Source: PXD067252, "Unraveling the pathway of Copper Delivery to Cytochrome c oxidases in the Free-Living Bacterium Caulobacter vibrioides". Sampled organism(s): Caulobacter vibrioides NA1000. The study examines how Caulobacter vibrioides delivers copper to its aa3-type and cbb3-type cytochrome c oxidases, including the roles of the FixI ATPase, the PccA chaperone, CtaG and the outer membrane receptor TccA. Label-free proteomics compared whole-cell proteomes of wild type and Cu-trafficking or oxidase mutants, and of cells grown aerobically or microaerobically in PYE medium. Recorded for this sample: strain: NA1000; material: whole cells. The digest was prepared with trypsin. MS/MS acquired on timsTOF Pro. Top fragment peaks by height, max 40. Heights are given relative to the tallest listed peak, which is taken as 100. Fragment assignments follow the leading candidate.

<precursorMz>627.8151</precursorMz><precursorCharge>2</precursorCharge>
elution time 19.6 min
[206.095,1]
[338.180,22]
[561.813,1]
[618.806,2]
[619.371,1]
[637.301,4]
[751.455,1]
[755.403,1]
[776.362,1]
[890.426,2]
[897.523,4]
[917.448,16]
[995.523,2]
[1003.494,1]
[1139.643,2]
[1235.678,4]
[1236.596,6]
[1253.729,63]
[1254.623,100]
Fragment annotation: 338.180 y2 | 637.301 y5 | 917.448 b8 | 776.362 y6-NH3 | 890.426 y7-NH3 | 1003.494 y8-NH3 | 618.806 prec-H2O^2 | 1254.623 prec
Suggested sequence: AYLNRPSDYR, 0.60
Neutral mass: 1253.616 Da